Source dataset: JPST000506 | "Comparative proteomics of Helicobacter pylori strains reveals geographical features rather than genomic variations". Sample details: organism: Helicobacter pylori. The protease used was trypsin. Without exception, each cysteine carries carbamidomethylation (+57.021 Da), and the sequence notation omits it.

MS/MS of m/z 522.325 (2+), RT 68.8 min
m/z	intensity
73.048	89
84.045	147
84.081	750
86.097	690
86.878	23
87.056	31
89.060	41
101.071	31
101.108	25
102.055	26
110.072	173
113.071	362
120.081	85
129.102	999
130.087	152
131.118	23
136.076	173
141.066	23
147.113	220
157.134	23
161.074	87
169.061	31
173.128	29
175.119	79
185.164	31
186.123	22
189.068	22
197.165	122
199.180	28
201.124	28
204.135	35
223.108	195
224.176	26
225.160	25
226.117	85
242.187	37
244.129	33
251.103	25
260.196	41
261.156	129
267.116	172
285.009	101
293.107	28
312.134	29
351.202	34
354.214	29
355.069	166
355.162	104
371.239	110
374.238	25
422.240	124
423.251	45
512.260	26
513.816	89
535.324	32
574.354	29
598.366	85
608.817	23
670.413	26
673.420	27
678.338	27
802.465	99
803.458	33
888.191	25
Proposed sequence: KIEVSLLNK
Confidence: 99%
Not ruled out: -
Formula: C47H86N12O14; Calculated mass: 1042.6386 Da; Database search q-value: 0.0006; Precursor neutral mass: 1042.635 Da; Residues whose order the peaks leave open: K1-I2, S5-L6
Explained peaks: 129.102 y1-H2O, 84.081 imm K-NH3, 86.097 imm L/I, 147.113 y1, 130.087 y1-NH3, 84.045 imm E-H2O, 261.156 y2, 802.465 y7, 513.816 precursor-NH3^2, 242.187 b2, 244.129 y2-NH3, 87.056 imm N, 574.354 y5, 673.420 y6, 224.176 b2-H2O, 102.055 imm E, 670.413 b6, 101.108 a1, 374.238 y3, 225.160 b2-NH3